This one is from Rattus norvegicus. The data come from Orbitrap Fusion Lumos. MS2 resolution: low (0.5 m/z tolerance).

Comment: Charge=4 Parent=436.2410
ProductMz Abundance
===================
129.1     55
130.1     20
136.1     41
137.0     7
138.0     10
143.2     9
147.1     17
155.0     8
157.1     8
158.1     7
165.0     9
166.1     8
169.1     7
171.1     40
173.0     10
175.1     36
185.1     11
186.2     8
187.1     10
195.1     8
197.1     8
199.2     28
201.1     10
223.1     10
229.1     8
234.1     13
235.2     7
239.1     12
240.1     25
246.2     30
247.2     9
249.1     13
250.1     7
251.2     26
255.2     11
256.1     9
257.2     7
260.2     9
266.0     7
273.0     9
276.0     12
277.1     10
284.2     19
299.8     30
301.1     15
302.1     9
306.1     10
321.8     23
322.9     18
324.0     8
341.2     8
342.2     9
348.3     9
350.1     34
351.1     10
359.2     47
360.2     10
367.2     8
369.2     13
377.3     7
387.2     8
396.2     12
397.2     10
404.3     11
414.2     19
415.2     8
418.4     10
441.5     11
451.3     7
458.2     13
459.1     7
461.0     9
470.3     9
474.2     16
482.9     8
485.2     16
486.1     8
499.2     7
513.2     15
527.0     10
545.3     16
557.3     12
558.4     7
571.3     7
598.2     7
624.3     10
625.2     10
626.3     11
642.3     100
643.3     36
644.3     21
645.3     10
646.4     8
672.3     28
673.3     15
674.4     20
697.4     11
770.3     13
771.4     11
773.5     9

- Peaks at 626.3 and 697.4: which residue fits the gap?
  It works out to 71.1, which fits alanine (A) (residue mass 71.0).

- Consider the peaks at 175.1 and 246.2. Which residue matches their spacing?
  The match is alanine (A): gap 71.1, residue mass 71.0.

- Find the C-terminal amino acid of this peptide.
  Arginine, R.

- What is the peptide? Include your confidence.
  1) VLHYLAM[Oxidation]QKPADLAR (confidence 99%)

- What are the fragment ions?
  y1 (175.1), y2 (246.2), y3 (359.2), y4 (474.2), y5 (545.3), y6 (642.3), y7 (770.3), b3 (350.1), b4 (513.2), b5 (626.3), b6 (697.4), y1-H2O (157.1), y2-NH3 (229.1), y3-H2O (341.2), y3-NH3 (342.2), y6-H2O (624.3), b2-H2O (195.1), a2 (185.1), Imm-Y (136.1), b3 isotope (351.1), y3 isotope (360.2), y6 isotope (643.3)

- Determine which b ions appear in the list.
  b3, b4, b5 and b6.

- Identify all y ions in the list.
  y1, y2, y3, y4, y5, y6 and y7.

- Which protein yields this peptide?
  Rab3 GTPase-activating protein catalytic subunit (Fragments) (Rab3gap1, P69735), residues 558 to 572.

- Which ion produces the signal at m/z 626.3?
  For m/z 626.3, the assignment is b5: the first 5 residues (VLHYL), charge 1+.